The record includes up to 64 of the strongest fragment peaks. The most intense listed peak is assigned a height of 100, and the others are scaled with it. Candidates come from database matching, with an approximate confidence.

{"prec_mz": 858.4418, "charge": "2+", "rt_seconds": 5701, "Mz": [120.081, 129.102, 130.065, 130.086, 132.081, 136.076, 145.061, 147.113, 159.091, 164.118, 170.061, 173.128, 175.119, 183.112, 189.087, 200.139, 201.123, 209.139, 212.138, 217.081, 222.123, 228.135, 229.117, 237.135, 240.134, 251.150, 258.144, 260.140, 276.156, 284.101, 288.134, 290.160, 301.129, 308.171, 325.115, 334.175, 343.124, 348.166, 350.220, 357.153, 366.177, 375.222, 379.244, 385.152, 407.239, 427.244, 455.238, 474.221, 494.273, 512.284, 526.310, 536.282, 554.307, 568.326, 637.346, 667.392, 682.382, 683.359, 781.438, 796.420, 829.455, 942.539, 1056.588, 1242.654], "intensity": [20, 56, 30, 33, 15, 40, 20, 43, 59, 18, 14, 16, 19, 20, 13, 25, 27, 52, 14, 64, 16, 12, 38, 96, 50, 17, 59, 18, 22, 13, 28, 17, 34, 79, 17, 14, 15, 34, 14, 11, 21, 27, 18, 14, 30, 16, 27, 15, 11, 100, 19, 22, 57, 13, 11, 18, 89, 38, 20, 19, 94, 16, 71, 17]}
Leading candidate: GSIDTWNLFGLHVEK 99%
Modifications: none
Molecular formula: C79H118N20O23
Precursor error: +0.7 ppm
Backbone bonds with an ion: 11 of 14
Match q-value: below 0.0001
Protein: PTS system, trehalose-specific IIBC component (treP, A0A0B6A8D3)
Protein positions: 213-227
Observed mass: 1714.869 Da
Peak labels: {"immonium F": 120.08, "y(1)-H2O": 129.10, "y(1)-NH3": 130.09, "b(2)": 145.06, "y(1)": 147.11, "immonium W": 159.09, "b(3)-H2O": 240.13, "b(3)": 258.14, "y(2)": 276.16, "int. GLH": 308.17, "int. HVE-H2O": 348.17, "int. LHV": 350.22, "int. HVE": 366.18, "y(3)": 375.22, "int. GLHV": 407.24, "int. FGLH": 455.24, "b(5)": 474.22, "y(4)-H2O": 494.27, "y(4)": 512.28, "y(6)": 682.38, "y(7)": 829.46, "y(8)": 942.54, "y(9)": 1056.59, "y(10)": 1242.65}

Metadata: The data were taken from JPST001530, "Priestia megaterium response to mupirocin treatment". Organism: Priestia megaterium NBRC 15308 = ATCC 14581. Sample details: strain: NBRC 15308 (ATCC 14581). Cleavage enzyme: trypsin. Acquisition was done on Q Exactive.